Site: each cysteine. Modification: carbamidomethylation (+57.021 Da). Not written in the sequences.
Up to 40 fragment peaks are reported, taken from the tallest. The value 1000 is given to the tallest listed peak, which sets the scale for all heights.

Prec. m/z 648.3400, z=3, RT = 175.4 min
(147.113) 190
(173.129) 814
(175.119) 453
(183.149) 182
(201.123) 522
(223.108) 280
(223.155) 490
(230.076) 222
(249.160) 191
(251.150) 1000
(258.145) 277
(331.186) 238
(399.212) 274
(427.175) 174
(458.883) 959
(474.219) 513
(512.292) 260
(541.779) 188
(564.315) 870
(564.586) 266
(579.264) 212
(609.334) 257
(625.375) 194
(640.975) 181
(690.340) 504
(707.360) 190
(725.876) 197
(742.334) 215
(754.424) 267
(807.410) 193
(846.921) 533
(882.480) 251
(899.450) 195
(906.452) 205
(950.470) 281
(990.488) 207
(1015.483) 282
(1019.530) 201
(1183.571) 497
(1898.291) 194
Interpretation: HLLQ[+0.9840]APVDDAQEILHSR [secure]
PTMs: deamidation on Q4
Error: +3.8 ppm
Species: Homo sapiens
Peak assignments: 175.119 -> y1, 399.212 -> y3, 512.292 -> y4, 625.375 -> y5, 754.424 -> y6, 882.480 -> y7, 1183.571 -> y10, 690.340 -> y12^2, 725.876 -> y13^2, 846.921 -> y15^2, 251.150 -> b2, 564.315 -> b5, 331.186 -> b6^2, 990.488 -> b9, 707.360 -> b13-H2O^2, 223.155 -> a2

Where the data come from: The sample is from Homo sapiens. Sample details: strain: U2OS; material: whole cell lysate; method: SILAC (light vs heavy arginine), Q Exactive Top10 DDA. Cleaved with trypsin. Fragmentation type: HCD.